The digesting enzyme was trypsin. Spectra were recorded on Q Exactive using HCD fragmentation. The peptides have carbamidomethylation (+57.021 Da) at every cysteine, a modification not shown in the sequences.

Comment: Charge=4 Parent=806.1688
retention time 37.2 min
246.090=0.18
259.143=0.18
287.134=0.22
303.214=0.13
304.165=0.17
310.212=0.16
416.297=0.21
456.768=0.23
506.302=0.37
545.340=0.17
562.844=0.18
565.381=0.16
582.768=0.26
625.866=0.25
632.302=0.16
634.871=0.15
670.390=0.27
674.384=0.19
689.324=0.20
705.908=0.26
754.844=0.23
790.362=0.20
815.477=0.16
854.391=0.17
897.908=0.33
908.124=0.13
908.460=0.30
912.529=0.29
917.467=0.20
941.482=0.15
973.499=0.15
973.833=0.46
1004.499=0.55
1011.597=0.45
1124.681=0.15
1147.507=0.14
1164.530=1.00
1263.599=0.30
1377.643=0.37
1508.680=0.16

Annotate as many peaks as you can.
303.214,y2 +KR
416.297,y3 +L
545.340,y4 +E
674.384,y5 +E
917.467,y7 +NE
1004.499,y8 +S
1164.530,y9 +C
582.768,y9^2
1263.599,y10 +V
632.302,y10^2
1377.643,y11 +N
689.324,y11^2
1508.680,y12 +M
754.844,y12^2
790.362,y13^2 +A
854.391,y15^2 +GA
897.908,y16^2 +S
908.124,y24^3
973.499,y26^3 +PV
304.165,b3 +VGF
1147.507,y9-NH3
705.908,b13-NH3^2
246.090,internal-MN
287.134,internal-SGAA
310.212,internal-PVL
565.381,internal-PVLVR
908.460,y24^3 isotope
973.833,y26^3 isotope

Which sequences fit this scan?
VGFPVLVRPSYVLSGAAMNVCSNEEELKR, 99%

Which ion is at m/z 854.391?
You are looking at y15^2 at m/z 854.391, which corresponds to the last 15 residues (GAAMNVCSNEEELKR), charge 2+.

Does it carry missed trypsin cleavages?
The missed-cleavage count is 1, with no cut after K28.

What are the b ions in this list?
b3.

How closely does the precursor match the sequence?
Taking 806.1666 as the calculated m/z, the error equals +2.7 ppm.